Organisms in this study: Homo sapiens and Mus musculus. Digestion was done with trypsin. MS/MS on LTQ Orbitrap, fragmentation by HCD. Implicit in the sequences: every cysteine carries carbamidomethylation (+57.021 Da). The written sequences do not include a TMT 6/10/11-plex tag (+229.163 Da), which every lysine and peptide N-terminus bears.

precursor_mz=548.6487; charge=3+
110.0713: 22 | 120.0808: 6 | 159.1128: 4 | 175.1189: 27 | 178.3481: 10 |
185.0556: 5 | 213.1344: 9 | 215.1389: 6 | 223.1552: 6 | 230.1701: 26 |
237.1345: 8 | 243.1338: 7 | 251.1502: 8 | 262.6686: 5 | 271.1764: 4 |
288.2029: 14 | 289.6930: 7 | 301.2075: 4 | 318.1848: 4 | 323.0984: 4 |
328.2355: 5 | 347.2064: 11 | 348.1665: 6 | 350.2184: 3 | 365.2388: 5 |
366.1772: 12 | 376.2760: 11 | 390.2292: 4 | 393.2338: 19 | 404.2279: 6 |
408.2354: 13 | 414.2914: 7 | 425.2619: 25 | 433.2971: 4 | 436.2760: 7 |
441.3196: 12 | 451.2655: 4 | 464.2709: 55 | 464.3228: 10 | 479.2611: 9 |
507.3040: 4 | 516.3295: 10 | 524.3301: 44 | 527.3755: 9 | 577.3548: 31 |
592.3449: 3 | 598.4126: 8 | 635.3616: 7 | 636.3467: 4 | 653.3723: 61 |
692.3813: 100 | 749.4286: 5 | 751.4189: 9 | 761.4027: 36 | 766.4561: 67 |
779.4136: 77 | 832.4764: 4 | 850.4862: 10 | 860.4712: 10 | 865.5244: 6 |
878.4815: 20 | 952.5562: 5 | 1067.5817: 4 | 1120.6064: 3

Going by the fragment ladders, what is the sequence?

The precursor's neutral mass is 1642.924 Da, given m/z 548.6487 and charge 3+.

Stepping through the y ions from the C-terminus, beginning from water plus a proton (19.018):
y1 175.1189: +156.1011 = R
y2 288.2029: +113.0840 = L/I
y3 425.2619: +137.0590 = H
y4 524.3301: +99.0682 = V
y5 653.3723: +129.0422 = E
y6 766.4561: +113.0838 = L/I
y7 865.5244: +99.0683 = V
y8 952.5562: +87.0318 = S
y9 1067.5817: +115.0255 = D
Going from the last y ion to the whole peptide (MH+): 576.35 = an unresolved gap

b ions read from the N-terminal end; the starting point is a proton (1.007):
b1 393.2338: +392.2265 = Y with the terminal +229.16
b2 464.2709: +71.0371 = A
b3 577.3548: +113.0839 = L/I
b4 692.3813: +115.0265 = D
b5 779.4136: +87.0323 = S
b6 878.4815: +99.0679 = V
b8 1120.6064: +242.1249 = possibly E + L/I (order not shown)

Peptide match YAIDSVLEVHIR; calc. mass 1642.925 Da. These steps cannot tell L from I.

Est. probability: 0.99
Labelled peaks:
mz,ion
175.1189,y1
288.2029,y2
425.2619,y3
213.1344,y3²⁺
524.3301,y4
262.6686,y4²⁺
653.3723,y5
766.4561,y6
865.5244,y7
952.5562,y8
1067.5817,y9
393.2338,b1
464.2709,b2
577.3548,b3
692.3813,b4
779.4136,b5
878.4815,b6
1120.6064,b8
271.1764,y2-NH3
408.2354,y3-NH3
507.3040,y4-NH3
635.3616,y5-H2O
636.3467,y5-NH3
318.1848,y5-H2O²⁺
749.4286,y6-NH3
761.4027,b5-H2O
860.4712,b6-H2O
365.2388,a1
436.2760,a2
751.4189,a5
850.4862,a6
215.1389,int(LE-CO)
223.1552,int(HI-CO)
237.1345,int(VH)
243.1338,int(LE)
251.1502,int(HI)
348.1665,int(EVH-H2O)
350.2184,int(VHI)
366.1772,int(EVH)
479.2611,int(LEVH)
110.0713,imm. H
230.1701,cleaved tag